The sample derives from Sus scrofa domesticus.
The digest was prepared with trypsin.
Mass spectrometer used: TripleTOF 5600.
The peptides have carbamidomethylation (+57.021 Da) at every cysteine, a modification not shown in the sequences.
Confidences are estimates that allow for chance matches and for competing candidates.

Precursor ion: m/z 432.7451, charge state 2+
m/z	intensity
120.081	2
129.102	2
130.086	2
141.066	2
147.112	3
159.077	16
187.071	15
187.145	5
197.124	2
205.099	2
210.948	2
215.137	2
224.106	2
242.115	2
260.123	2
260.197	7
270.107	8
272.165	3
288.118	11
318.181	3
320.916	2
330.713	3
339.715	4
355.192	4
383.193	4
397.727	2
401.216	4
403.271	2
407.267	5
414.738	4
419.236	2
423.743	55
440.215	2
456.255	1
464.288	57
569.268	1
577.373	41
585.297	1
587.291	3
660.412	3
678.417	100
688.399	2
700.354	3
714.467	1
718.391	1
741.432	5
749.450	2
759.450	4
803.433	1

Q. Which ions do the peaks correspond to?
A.
147.11 y1
260.20 y2
407.27 y3
464.29 y4
577.37 y5
678.42 y6
339.72 y6²⁺
749.45 y7
187.07 b2
288.12 b3
718.39 b7
129.10 y1-H2O
130.09 y1-NH3
660.41 y6-H2O
330.71 y6-H2O²⁺
270.11 b3-H2O
383.19 b4-H2O
440.22 b5-H2O
587.29 b6-H2O
700.35 b7-H2O
159.08 a2
260.12 a3
423.74 prec-H2O²⁺
187.15 internal-TI-CO
205.10 internal-GF
215.14 internal-TI
318.18 internal-IGF
120.08 imm. F

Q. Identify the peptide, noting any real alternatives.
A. DATIGFLK (99%)

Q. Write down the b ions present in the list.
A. b2, b3 and b7.

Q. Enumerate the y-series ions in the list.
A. y1, y2, y3, y4, y5, y6 and y7.

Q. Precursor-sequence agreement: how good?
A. Error +0.4 ppm vs. calculated m/z 432.7449.